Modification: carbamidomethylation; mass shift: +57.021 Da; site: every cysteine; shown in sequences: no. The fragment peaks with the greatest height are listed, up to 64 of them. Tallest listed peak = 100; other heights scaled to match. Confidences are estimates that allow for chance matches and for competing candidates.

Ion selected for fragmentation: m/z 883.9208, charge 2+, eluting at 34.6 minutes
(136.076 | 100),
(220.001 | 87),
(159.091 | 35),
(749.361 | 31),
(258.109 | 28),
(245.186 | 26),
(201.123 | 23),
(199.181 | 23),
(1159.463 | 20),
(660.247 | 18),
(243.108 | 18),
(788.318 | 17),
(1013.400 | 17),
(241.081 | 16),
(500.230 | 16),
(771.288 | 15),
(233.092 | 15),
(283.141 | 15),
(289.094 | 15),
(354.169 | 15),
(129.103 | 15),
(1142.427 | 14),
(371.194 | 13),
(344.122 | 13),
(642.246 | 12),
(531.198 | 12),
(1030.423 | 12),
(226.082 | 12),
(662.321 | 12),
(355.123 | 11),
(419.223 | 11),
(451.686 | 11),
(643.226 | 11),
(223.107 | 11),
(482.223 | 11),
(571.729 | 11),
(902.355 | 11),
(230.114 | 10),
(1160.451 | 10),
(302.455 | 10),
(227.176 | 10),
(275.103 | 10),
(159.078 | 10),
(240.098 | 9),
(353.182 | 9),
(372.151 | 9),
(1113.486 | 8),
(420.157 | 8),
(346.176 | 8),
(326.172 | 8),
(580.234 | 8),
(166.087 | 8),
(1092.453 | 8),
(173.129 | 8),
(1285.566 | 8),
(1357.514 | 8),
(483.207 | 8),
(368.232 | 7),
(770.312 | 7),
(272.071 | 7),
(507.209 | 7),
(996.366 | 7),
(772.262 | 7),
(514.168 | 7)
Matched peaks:
245.19	y2 +LL
258.11	b2 +QE
371.19	b3 +I
500.23	b4 +E
788.32	b6 +CQ
902.36	b7 +N
1030.42	b8 +Q
1159.46	b9 +E
227.18	y2-H2O
240.10	b2-H2O
241.08	b2-NH3
353.18	b3-H2O
354.17	b3-NH3
482.22	b4-H2O
483.21	b4-NH3
642.25	b5-H2O
770.31	b6-H2O
771.29	b6-NH3
1013.40	b8-NH3
1142.43	b9-NH3
230.11	a2
372.15	int(NQE)
531.20	int(CQNQ)
136.08	imm Y
Leading candidate: QEIECQNQEYSLLL 0.99
Source protein: Keratin, type I cytoskeletal 9 (KRT9, P35527)
Residues: 428-441
Neutral mass: 1765.827 Da
Order not fixed by the main ion series: Q1-E2, C5-Q6, Y10-L12

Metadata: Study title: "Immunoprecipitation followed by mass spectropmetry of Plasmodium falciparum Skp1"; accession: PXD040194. The biological material was derived from Plasmodium falciparum 3D7. The protein sample was treated with trypsin for digestion. Mass spectrometer: Q Exactive HF. Fragmentation method: HCD.